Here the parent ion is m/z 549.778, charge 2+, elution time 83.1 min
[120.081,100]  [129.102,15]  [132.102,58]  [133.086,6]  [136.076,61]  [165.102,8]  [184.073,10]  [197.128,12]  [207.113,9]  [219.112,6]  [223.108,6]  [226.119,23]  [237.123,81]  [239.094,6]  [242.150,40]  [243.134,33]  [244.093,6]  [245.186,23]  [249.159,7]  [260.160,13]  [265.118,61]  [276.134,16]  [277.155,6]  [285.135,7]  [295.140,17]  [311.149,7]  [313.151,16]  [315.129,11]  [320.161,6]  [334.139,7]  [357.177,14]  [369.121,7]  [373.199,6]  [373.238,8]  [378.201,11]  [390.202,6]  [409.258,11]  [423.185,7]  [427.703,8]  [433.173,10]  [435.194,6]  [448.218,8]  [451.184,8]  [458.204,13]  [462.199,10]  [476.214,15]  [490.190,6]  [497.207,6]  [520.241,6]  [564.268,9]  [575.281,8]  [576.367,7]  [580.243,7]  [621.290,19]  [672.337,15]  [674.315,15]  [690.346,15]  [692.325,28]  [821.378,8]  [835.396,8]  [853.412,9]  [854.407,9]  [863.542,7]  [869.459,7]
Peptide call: TYIQDAFQL
Conf.: 0.99
Chemical formula: C51H75N11O16
Theoretical neutral mass: 1097.5393 Da
Matched intensity: 62%
Backbone bonds with an ion: 6 of 8
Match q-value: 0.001
Source protein: Protein NOXP20 (FAM114A1, Q8IWE2)
Protein positions: 536-544
Observed mass: 1097.541 Da
Peaks accounted for: {"120.081": "F immonium", "132.102": "y1", "136.076": "Y immonium", "219.112": "int AF", "237.123": "a2", "242.150": "y2-H2O", "243.134": "y2-NH3", "244.093": "int QD", "249.159": "int YI-CO", "260.160": "y2", "265.118": "b2", "276.134": "int FQ", "277.155": "int YI", "315.129": "int QDA", "334.139": "int DAF", "357.177": "int IQD", "378.201": "b3", "390.202": "y3-NH3", "462.199": "int QDAF", "520.241": "int YIQD", "575.281": "y5-H2O", "621.290": "b5", "674.315": "b6-H2O", "692.325": "b6", "821.378": "b7-H2O"}

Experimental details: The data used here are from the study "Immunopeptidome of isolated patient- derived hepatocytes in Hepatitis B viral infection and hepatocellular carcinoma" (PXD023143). Biological source: Homo sapiens. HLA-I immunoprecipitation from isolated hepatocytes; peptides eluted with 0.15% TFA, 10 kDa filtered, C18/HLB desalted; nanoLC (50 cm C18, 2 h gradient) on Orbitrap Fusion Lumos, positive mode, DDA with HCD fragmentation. Experimental condition: extract: HLA-I bound peptides (immunoprecipitation). The peptides were analyzed without enzymatic digestion. Setup: Orbitrap Fusion Lumos, HCD.